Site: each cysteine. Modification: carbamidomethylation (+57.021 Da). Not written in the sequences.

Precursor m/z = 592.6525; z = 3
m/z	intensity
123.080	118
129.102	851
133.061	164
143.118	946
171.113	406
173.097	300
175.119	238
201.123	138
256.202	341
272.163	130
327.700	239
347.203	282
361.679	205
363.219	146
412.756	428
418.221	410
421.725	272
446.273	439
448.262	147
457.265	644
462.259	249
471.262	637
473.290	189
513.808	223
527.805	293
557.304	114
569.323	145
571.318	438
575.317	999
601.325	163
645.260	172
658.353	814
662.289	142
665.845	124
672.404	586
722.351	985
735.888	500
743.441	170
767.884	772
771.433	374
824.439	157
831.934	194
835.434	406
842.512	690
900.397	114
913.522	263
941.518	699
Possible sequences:
1. LKGRDQGSVIM(ox)EVTAR, probability 99%
Mods: oxidation on M11
Molecular formula: C73H130N24O25S
Monoisotopic mass: 1774.9360 Da
Precursor error: -0.2 ppm
Cleavages seen: 9 of 15
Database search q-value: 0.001
Protein match: Vitellogenin-A1 (LOC108714181, A0A1L8GLM1)
Residues: 224-239
Protein's organism: Xenopus laevis
Precursor neutral mass: 1774.936 Da
Stretches of unproven order: G3-S8, T14-A15
Ion assignments: 175.119 [y1], 201.123 [int. VT], 272.163 [int. VTA], 347.203 [y3], 361.679 [y6^2], 418.221 [y7^2], 421.725 [b8^2], 446.273 [y4], 462.259 [b9-18^2], 471.262 [b9^2], 527.805 [b10^2], 557.304 [y5-18], 571.318 [parent-64^3], 575.317 [y5], 601.325 [b11^2], 658.353 [y6-64], 665.845 [b12^2], 722.351 [y6], 735.888 [y14-64^2], 767.884 [y14^2], 771.433 [y7-64], 824.439 [b8-18], 831.934 [y15^2], 835.434 [y7], 913.522 [a9], 941.518 [b9]

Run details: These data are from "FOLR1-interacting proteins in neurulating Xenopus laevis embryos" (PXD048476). Species of origin: Xenopus laevis. The digest was prepared with trypsin. The instrument used was Q Exactive.